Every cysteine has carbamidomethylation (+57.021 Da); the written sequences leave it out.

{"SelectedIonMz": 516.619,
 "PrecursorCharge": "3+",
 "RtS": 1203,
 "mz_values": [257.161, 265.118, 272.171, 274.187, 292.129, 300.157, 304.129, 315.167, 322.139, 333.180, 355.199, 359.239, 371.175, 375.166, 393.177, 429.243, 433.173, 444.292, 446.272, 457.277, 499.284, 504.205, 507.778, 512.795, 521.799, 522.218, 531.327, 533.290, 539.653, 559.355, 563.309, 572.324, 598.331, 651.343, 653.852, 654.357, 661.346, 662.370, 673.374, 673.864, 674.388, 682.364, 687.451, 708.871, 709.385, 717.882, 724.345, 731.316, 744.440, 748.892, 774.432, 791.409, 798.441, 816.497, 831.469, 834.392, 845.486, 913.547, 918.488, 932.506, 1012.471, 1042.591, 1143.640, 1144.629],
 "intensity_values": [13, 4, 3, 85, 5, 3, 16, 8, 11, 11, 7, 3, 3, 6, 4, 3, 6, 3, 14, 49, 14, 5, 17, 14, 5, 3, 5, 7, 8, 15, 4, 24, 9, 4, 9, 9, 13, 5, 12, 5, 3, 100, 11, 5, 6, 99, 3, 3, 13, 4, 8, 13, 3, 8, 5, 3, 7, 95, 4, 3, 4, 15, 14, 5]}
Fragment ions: 359.239 is y3, 446.272 is y4, 559.355 is y5, 687.451 is y6, 816.497 is y7, 913.547 is y8, 457.277 is y8++, 1042.591 is y9, 521.799 is y9++, 1143.640 is y10, 572.324 is y10++, 653.852 is y11++, 682.364 is y12++, 717.882 is y13++, 429.243 is y4-NH3, 512.795 is y9-H2O++, 708.871 is y13-H2O++, 265.118 is internal YT, 292.129 is internal AGY, 304.129 is internal GYT-H2O, 322.139 is internal GYT, 355.199 is internal PEK, 393.177 is internal AGYT, 654.357 is y11++ isotope
Proposed peptide: IAGYTEPEKLSIAR, probability 0.99
Calculated mass: 1546.8355 Da; Backbone bonds with an ion: 11 of 13; Neutral mass: 1546.835 Da; Order not shown by the fragments: I12-R14

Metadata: Origin (species): Myxococcus xanthus DK 1622. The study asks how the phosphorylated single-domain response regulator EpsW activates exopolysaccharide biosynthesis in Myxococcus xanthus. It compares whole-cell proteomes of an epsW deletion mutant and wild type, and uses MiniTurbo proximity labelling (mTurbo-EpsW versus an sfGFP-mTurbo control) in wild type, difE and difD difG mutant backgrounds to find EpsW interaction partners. The sample: strain: DK1622 background; material: cells. The sample was digested using trypsin. Spectra from Orbitrap Exploris 480, fragmentation method HCD.